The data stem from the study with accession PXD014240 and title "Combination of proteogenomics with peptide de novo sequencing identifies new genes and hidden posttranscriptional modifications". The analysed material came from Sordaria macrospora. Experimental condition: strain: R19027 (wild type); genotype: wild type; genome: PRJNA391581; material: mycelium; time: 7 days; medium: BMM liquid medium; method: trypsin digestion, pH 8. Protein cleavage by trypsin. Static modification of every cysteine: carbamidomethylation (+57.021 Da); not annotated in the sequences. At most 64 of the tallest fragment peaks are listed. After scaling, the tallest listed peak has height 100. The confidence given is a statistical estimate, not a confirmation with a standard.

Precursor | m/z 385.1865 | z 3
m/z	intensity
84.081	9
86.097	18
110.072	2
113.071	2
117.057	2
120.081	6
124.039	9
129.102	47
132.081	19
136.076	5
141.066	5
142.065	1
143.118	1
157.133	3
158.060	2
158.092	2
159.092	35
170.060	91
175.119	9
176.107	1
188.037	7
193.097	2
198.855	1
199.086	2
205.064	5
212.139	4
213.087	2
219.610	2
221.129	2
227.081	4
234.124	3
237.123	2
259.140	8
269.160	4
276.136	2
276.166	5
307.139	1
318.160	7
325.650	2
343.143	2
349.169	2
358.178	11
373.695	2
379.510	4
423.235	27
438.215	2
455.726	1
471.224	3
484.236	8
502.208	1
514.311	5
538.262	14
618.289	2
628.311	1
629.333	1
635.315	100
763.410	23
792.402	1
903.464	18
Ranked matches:
  WGM[Oxidation]KPDFTR (prob. 0.99)
Calculated monoisotopic mass: 1152.5386 Da; Intensity explained: 52%; Bonds covered: 8 of 8; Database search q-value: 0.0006; From protein: Peptidase M20 dimerisation domain-containing protein (SMACR_06937, A0A8S8ZS56); Organism: Sordaria macrospora; Order not fixed by the main ion series: none
Peak labels:
84.081	9	imm. K-NH3
86.097	18	unknown
110.072	2	unknown
113.071	2	unknown
117.057	2	unknown
120.081	6	imm. F
124.039	9	unknown
129.102	47	unknown
132.081	19	unknown
136.076	5	unknown
141.066	5	unknown
142.065	1	unknown
143.118	1	unknown
157.133	3	unknown
158.060	2	unknown
158.092	2	y1-NH3
159.092	35	imm. W
170.060	91	unknown
175.119	9	y1
176.107	1	unknown
188.037	7	unknown
193.097	2	unknown
198.855	1	unknown
199.086	2	unknown
205.064	5	int. GM[Oxidation]
212.139	4	unknown
213.087	2	int. PD
219.610	2	unknown
221.129	2	unknown
227.081	4	unknown
234.124	3	unknown
237.123	2	unknown
259.140	8	y2-NH3
269.160	4	unknown
276.136	2	int. M[Oxidation]K
276.166	5	y2
307.139	1	unknown
318.160	7	y5^2
325.650	2	unknown
343.143	2	unknown
349.169	2	unknown
358.178	11	unknown
373.695	2	y6-NH3^2
379.510	4	precursor-NH3^3
423.235	27	y3
438.215	2	unknown
455.726	1	y7^2
471.224	3	unknown
484.236	8	y8^2
502.208	1	b4-NH3
514.311	5	unknown
538.262	14	y4
618.289	2	y5-NH3
628.311	1	unknown
629.333	1	unknown
635.315	100	y5
763.410	23	y6
792.402	1	unknown
903.464	18	y8-CH4SO